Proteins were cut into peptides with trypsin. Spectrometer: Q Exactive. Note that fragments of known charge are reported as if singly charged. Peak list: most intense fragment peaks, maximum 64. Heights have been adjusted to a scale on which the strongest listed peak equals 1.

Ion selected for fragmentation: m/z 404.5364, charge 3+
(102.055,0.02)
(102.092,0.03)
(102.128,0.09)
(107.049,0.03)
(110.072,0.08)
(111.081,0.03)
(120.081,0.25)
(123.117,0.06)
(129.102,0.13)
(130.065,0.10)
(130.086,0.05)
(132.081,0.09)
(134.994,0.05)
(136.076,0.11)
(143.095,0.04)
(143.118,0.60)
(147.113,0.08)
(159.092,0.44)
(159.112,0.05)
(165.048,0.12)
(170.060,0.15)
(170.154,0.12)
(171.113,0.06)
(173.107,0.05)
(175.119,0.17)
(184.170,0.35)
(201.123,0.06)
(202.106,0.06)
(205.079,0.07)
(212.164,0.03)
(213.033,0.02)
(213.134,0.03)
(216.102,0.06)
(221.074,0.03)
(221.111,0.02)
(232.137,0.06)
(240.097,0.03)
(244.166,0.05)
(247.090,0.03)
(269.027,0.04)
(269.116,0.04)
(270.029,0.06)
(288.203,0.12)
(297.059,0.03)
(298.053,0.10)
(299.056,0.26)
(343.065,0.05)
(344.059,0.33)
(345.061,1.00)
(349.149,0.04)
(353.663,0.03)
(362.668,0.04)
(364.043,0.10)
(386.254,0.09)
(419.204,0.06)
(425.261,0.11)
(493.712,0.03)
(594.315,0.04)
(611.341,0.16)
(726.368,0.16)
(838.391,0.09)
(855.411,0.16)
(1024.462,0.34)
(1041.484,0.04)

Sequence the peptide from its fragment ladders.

The neutral mass is 1210.587 Da for the 3+ precursor at m/z 404.5364.

y ions in order from the C-terminus, measured from water plus a proton (19.018):
y1 175.119: +156.101 = R
y2 288.203: +113.084 = L/I
y3 425.261: +137.058 = H
y4 611.341: +186.080 = W
y5 726.368: +115.027 = D
y6 855.411: +129.043 = E
y7 1041.484: +186.073 = W
Gap between the last y ion and the whole peptide (MH+): 170.11 = a gap consistent with A + V, or G + L/I

Putting the steps together: <170.11>WEDWHLR. This is not a full sequence. Read L as L or I.

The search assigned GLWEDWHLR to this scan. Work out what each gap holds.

GL accounts for the 170.11 gap (calc. 170.106).
Peptide mass: 1210.588 Da (calculated).

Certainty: almost certain, 99%
Fragment ions: 143.118 -> a2, 159.092 -> imm. W, 1024.462 -> y7-17, 175.119 -> y1, 726.368 -> y5, 855.411 -> y6, 611.341 -> y4, 288.203 -> y2, 425.261 -> y3, 838.391 -> y6-17, 110.072 -> imm. H, 171.113 -> b2, 419.204 -> y6-18^2, 594.315 -> y4-17, 1041.484 -> y7, 213.134 -> y3^2, 102.055 -> imm. E